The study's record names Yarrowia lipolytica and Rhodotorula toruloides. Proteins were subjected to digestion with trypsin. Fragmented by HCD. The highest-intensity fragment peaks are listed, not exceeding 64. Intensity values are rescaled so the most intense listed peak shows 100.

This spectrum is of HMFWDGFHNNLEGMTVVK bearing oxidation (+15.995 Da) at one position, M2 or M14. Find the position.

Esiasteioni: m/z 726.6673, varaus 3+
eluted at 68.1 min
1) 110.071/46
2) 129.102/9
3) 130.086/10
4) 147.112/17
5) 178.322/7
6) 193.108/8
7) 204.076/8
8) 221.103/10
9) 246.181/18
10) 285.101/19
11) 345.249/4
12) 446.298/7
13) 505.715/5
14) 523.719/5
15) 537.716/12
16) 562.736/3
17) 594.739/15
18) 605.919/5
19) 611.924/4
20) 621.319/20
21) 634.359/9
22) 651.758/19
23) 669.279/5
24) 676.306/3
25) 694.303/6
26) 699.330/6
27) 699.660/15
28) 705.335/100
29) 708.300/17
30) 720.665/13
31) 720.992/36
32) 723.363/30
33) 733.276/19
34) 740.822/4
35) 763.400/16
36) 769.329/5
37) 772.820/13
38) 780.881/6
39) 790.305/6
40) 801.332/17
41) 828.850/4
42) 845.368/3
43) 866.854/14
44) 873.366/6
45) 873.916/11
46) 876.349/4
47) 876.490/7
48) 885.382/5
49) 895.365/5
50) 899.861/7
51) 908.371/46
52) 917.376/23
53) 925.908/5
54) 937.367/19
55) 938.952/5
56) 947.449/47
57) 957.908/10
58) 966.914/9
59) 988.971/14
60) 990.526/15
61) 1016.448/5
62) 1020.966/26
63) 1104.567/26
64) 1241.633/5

With the modification at M2, the peptide reads HM(ox)FWDGFHNNLEGMTVVK. The modification must be on M2, not on M14, to fit y13++ at 723.363, y16++ at 947.449 and y10 at 1104.567.

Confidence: near certain
Labelled peaks: imm. H = 110.071 | y1-H2O = 129.102 | y1-NH3 = 130.086 | y1 = 147.112 | b2-CH4SO = 221.103 | y2 = 246.181 | b2 = 285.101 | y3 = 345.249 | y4 = 446.298 | b8++ = 537.716 | b9++ = 594.739 | y11++ = 621.319 | y6 = 634.359 | b10++ = 651.758 | b5-CH4SO = 669.279 | parent-CH4SO+++ = 705.335 | b11++ = 708.300 | parent-H2O+++ = 720.665 | parent-NH3+++ = 720.992 | y13++ = 723.363 | b5 = 733.276 | y7 = 763.400 | b12++ = 772.820 | y14++ = 780.881 | b13++ = 801.332 | b14++ = 866.854 | b7-CH4SO = 873.366 | y15++ = 873.916 | y8 = 876.490 | b15-H2O++ = 908.371 | b15++ = 917.376 | b7 = 937.367 | y16++ = 947.449 | b16-H2O++ = 957.908 | b16++ = 966.914 | y17-CH4SO++ = 988.971 | y9 = 990.526 | b17++ = 1016.448 | y17++ = 1020.966 | y10 = 1104.567 | y11 = 1241.633